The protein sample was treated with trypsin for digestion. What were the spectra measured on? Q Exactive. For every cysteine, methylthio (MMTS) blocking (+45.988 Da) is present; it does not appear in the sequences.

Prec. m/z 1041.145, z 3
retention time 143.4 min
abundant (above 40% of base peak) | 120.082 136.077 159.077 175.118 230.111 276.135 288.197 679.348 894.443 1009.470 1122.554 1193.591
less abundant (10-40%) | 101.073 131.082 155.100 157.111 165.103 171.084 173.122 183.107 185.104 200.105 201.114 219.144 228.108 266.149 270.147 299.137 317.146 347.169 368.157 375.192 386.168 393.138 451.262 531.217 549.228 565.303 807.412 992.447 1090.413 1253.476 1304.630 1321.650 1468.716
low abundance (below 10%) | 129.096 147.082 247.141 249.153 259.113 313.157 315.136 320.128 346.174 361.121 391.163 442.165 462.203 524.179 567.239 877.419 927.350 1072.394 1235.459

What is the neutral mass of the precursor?
Take the m/z, subtract 1.00728, multiply what remains by 3, and you get 3120.413 Da.

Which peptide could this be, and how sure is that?
  SAASSYMNDYYLSTVFQALDSQNNYLR: secure

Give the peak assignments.
120.082 F immonium, 131.082 a2, 136.077 Y immonium, 159.077 b2, 175.118 y1, 200.105 internal QA, 230.111 b3, 276.135 internal FQ, 288.197 y2, 299.137 b4-H2O, 317.146 b4, 347.169 internal FQA, 386.168 b5-H2O, 393.138 internal NDY, 451.262 y3, 524.179 internal YMND, 549.228 b6-H2O, 565.303 y4, 567.239 b6, 679.348 y5, 807.412 y6, 877.419 y7-NH3, 894.443 y7, 927.350 b9, 992.447 y8-NH3, 1009.470 y8, 1072.394 b10-H2O, 1090.413 b10, 1122.554 y9, 1193.591 y10, 1235.459 b11-H2O, 1253.476 b11, 1304.630 y11-NH3, 1321.650 y11, 1468.716 y12

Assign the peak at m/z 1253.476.
Identity of m/z 1253.476: b11 - the first 11 residues (SAASSYMNDYY), charge 1+.

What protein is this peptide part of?
Probable inactive patatin-3-Kuras 1 (pat3-k1, Q3YJS9), residues 280 to 306; number of other genes with the same peptide: 15.

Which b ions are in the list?
b2, b3, b4, b6, b9, b10 and b11.

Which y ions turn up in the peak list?
y1, y2, y3, y4, y5, y6, y7, y8, y9, y10, y11 and y12.